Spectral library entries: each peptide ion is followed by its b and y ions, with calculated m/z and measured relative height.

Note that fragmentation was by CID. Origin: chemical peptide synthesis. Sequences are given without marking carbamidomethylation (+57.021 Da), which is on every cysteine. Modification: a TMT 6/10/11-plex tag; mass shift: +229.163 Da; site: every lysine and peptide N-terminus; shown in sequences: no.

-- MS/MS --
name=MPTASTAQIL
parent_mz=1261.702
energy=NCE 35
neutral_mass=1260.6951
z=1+
361.211 | 20 b1
458.263 | 10 b2
559.311 | 40 b3
630.348 | 90 b4
717.380 | 110 b5
818.428 | 150 b6
889.465 | 250 b7
901.499 | 170 y9
1017.524 | 860 b8
1130.608 | 1000 b9

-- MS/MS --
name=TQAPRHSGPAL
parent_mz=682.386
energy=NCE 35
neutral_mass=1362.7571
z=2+
300.192 | 100 y3
331.218 | 220 b1
357.213 | 60 y4
392.237 | 120 b5++
417.733 | 20 y8++
444.245 | 50 y5
453.251 | 20 y9++
459.276 | 340 b2
460.767 | 140 b6++
504.283 | 220 b7++
517.281 | 30 y10++
530.314 | 460 b3
532.794 | 170 b8++
581.304 | 500 y6
616.839 | 1000 b10++
737.405 | 30 y7
783.467 | 320 b5
834.458 | 570 y8
905.495 | 350 y9
920.526 | 120 b6
1007.558 | 90 b7
1033.554 | 300 y10
1064.580 | 60 b8

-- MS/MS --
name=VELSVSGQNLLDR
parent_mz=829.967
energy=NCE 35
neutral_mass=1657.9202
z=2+
290.146 | 20 y2
329.239 | 280 b1
403.230 | 40 y3
458.281 | 840 b2
501.272 | 10 y9++
516.314 | 60 y4
571.365 | 430 b3
630.357 | 140 y5
658.397 | 620 b4
757.466 | 520 b5
758.416 | 80 y6
815.437 | 370 y7
844.498 | 280 b6
901.519 | 90 b7
902.469 | 790 y8
1001.537 | 410 y9
1029.578 | 230 b8
1088.569 | 1000 y10
1143.621 | 230 b9
1201.654 | 850 y11
1256.705 | 220 b10
1330.696 | 800 y12
1369.789 | 110 b11
1484.816 | 970 b12

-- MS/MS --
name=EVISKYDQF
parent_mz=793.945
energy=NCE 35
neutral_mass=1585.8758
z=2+
359.213 | 90 b1
458.281 | 90 b2
508.766 | 90 y6++
571.365 | 70 b3
572.235 | 50 y4
589.863 | 90 b6++
647.376 | 1000 b7++
658.397 | 30 b4
711.406 | 290 b8++
929.493 | 30 y5
1015.655 | 10 b5
1016.525 | 110 y6
1129.609 | 70 y7
1228.677 | 70 y8
1293.745 | 10 b7

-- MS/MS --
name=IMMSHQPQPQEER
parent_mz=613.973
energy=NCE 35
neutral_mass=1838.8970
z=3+
175.119 | 10 y1
304.162 | 100 y2
343.254 | 10 b1
415.217 | 130 b5++
433.204 | 20 y3
442.217 | 170 y7++
474.295 | 20 b2
479.246 | 1000 b6++
506.246 | 20 y8++
527.772 | 20 b7++
561.263 | 10 y4
574.776 | 40 y9++
591.802 | 550 b8++
605.335 | 110 b3
658.315 | 310 y5
692.367 | 140 b4
704.357 | 40 b10++
749.332 | 10 y12++
768.879 | 100 b11++
786.374 | 30 y6
829.426 | 220 b5
833.400 | 70 b12++
883.427 | 800 y7
957.485 | 150 b6
1011.485 | 20 y8

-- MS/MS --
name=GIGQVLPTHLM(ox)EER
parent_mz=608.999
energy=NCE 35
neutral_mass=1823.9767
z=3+
304.162 | 250 y2
400.276 | 38 b2
415.695 | 154 y6++
433.204 | 19 y3
457.297 | 38 b3
466.219 | 38 y7++
514.745 | 1000 y8++
566.837 | 77 b9++
571.287 | 135 y9++
580.240 | 96 y4
585.356 | 500 b4
623.379 | 77 b10++
684.424 | 961 b5
693.324 | 135 y5
696.897 | 38 b11++
761.418 | 539 b12++
769.903 | 19 y13++
797.508 | 711 b6
825.940 | 154 b13++
830.383 | 96 y6
931.430 | 58 y7
995.609 | 58 b8
1028.483 | 731 y8
1141.567 | 19 y9

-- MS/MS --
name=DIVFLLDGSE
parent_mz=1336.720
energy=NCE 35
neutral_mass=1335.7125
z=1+
458.281 | 80 b2
557.350 | 190 b3
704.418 | 310 b4
817.502 | 400 b5
930.586 | 320 b6
1045.613 | 1000 b7
1102.635 | 150 b8
1189.667 | 240 b9

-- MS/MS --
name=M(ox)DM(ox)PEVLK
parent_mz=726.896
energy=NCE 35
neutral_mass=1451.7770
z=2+
359.239 | 30 y4++
376.276 | 300 y1
377.206 | 180 b1
489.360 | 200 y2
492.233 | 950 b2
588.428 | 320 y3
639.268 | 250 b3
717.471 | 510 y4
814.524 | 530 y5
865.363 | 160 b5
961.559 | 1000 y6
964.432 | 110 b6
1076.586 | 130 y7
1077.516 | 190 b7

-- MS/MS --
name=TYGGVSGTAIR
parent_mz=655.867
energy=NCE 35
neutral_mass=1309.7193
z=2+
259.158 | 45 y5++
288.203 | 45 y2
331.218 | 358 b1
359.240 | 60 y3
460.288 | 30 y4
494.281 | 269 b2
517.309 | 134 y5
551.303 | 149 b3
604.341 | 239 y6
608.324 | 224 b4
703.410 | 60 y7
707.393 | 582 b5
760.431 | 209 y8
794.425 | 239 b6
817.453 | 687 y9
851.446 | 164 b7
952.494 | 224 b8
980.516 | 1000 y10
1023.531 | 716 b9
1136.615 | 582 b10

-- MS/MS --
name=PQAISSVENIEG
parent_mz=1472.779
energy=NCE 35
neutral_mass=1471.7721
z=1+
455.282 | 80 b2
526.319 | 180 b3
639.403 | 320 b4
726.435 | 180 b5
813.467 | 200 b6
912.535 | 270 b7
1041.578 | 470 b8
1155.621 | 720 b9
1268.705 | 1000 b10
1397.747 | 680 b11

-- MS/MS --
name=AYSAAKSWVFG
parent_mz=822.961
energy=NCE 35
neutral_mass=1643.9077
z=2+
301.207 | 50 b1
464.271 | 50 b2
512.295 | 30 y7++
525.821 | 130 b6++
547.813 | 20 y8++
551.303 | 50 b3
569.337 | 210 b7++
622.340 | 50 b4
662.377 | 510 b8++
693.377 | 50 b5
711.911 | 1000 b9++
785.445 | 370 b10++
952.545 | 50 y6
1023.582 | 60 y7
1050.635 | 30 b6
1094.620 | 60 y8
1137.667 | 30 b7
1181.652 | 80 y9
1344.715 | 80 y10

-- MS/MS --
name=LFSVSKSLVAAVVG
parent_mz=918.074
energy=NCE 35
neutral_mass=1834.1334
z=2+
343.254 | 10 b1
490.323 | 10 b2
577.355 | 10 b3
604.376 | 40 b7++
660.918 | 70 b8++
676.423 | 30 b4
710.452 | 210 b9++
745.971 | 290 b10++
746.950 | 20 y13++
781.490 | 750 b11++
831.024 | 1000 b12++
880.558 | 670 b13++
1159.725 | 10 y10
1419.898 | 10 b9

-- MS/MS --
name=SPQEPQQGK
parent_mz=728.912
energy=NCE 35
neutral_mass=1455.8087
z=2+
317.202 | 230 b1
376.276 | 70 y1
393.737 | 10 y5++
433.297 | 150 y2
542.314 | 120 b3
561.356 | 70 y3
570.814 | 340 y8++
671.356 | 620 b4
689.414 | 60 y4
768.409 | 40 b5
786.467 | 1000 y5
896.468 | 60 b6
915.510 | 130 y6
1024.526 | 100 b7
1043.568 | 40 y7
1081.548 | 40 b8
1140.621 | 640 y8